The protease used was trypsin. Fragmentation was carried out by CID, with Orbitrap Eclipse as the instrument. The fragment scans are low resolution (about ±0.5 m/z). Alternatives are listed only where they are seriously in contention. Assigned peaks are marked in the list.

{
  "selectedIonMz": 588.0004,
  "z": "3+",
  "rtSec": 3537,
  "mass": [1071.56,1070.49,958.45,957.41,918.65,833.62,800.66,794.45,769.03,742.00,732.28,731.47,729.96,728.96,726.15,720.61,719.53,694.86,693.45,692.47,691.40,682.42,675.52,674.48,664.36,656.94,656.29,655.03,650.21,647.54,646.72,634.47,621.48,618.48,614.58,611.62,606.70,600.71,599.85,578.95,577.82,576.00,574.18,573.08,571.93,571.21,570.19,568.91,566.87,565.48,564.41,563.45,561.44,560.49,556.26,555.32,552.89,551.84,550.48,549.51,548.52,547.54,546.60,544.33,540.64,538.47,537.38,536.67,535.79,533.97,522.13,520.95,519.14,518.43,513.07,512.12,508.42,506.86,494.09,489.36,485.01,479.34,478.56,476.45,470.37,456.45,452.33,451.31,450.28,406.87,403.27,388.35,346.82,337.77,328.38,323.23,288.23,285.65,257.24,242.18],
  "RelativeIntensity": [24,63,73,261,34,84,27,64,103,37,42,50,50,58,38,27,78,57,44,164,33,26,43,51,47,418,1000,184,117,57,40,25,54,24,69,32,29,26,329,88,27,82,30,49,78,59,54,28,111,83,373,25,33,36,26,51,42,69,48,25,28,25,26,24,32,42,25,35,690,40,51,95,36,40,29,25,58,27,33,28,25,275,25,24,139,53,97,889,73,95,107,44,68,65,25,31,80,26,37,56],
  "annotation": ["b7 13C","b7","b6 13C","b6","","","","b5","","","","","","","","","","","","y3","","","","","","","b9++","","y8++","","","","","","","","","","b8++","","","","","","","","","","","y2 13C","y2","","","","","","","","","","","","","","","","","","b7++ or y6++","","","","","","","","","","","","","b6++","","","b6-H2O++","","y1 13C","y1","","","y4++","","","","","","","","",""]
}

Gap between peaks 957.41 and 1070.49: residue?
The gap equals 113.08 and corresponds to leucine or isoleucine (L/I), which has a residue mass of 113.08.

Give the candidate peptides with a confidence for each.
[TMTpro]-SADDTYLQLK[TMTpro]
Confidence in the match: almost certain

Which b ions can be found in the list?
b5, b6, b7, b8 and b9.